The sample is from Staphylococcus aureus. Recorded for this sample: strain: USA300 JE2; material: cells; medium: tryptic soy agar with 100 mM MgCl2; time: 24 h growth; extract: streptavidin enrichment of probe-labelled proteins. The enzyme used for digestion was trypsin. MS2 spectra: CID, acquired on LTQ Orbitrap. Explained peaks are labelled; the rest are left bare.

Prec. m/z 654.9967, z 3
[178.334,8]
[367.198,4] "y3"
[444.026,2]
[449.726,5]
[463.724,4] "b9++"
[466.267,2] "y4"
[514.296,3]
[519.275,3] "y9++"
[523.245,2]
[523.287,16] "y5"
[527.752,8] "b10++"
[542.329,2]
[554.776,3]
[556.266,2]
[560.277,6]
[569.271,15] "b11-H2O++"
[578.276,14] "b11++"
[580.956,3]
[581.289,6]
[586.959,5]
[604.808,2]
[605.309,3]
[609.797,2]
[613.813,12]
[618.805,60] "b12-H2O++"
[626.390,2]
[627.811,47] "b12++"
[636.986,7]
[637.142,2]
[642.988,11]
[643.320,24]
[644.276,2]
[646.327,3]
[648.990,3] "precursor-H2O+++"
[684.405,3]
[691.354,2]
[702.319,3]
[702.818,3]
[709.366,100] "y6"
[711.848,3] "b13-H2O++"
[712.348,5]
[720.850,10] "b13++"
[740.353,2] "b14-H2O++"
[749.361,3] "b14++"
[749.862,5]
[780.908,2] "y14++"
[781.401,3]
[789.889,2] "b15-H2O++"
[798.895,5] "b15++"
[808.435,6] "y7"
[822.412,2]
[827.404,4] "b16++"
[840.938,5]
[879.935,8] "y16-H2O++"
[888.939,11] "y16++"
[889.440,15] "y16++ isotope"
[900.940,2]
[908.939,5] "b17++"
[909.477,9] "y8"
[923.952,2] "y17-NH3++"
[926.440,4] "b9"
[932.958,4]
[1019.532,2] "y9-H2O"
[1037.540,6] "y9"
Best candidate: VSSEAAHMIQTVWGVGYK
Probability correct: 99%
Could also be: n/a
PTMs: none | Elemental formula: C88H135N23O26S | Mass error: +0.7 ppm | Explained intensity: 71% | Bond coverage: 11 of 17 | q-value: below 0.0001 | Order taken from the database: V1-S2, S3-E4, A5-I9